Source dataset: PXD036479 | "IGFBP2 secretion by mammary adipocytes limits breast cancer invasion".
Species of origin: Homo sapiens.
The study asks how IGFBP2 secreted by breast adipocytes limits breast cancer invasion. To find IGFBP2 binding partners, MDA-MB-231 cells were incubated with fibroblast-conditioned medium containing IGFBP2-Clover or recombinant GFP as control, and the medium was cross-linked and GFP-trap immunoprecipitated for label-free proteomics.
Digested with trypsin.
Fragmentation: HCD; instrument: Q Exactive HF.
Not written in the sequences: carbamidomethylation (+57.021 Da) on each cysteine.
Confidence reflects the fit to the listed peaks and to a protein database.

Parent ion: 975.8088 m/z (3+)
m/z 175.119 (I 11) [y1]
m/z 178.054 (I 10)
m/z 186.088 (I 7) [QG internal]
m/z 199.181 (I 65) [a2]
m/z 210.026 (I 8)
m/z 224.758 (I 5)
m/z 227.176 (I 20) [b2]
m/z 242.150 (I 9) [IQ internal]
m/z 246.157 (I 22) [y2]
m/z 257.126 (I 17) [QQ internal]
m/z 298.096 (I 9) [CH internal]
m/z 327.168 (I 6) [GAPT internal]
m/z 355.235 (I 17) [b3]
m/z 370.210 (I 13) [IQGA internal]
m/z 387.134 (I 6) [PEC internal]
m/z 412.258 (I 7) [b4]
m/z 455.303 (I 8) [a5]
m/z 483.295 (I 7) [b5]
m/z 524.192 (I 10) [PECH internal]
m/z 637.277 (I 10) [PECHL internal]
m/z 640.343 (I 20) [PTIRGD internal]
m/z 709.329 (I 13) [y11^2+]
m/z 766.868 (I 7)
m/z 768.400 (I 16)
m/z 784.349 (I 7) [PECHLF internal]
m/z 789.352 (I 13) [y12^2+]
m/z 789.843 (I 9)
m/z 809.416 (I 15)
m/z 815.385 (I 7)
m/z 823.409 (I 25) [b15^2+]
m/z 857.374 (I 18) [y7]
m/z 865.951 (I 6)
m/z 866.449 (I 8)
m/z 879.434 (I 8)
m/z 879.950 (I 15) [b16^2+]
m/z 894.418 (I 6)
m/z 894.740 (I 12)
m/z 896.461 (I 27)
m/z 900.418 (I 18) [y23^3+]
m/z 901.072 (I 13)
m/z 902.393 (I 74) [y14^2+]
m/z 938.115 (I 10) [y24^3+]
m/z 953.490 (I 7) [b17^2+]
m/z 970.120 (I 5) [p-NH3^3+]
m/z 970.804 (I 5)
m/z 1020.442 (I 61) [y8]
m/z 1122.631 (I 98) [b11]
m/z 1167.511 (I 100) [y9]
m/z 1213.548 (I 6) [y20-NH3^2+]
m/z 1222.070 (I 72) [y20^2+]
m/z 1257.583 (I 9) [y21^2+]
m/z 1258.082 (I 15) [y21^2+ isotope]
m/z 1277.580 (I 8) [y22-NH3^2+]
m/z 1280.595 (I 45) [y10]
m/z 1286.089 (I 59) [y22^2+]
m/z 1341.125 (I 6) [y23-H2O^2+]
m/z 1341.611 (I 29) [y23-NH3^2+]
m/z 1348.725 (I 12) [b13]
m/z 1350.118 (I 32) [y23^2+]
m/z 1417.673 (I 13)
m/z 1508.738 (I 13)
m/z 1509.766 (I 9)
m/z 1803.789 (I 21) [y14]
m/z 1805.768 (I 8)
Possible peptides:
  LIQGAPTIRGDPECHLFYN(-17.03)EQQEAR	0.30
  LIQGAPTIRGDPECHLFYNEQ(-17.03)QEAR	0.20
  LIQGAPTIRGDPECHLFYNEQQ(-17.03)EAR	0.20
Localization is not certain.
Neutral mass: 2924.405 Da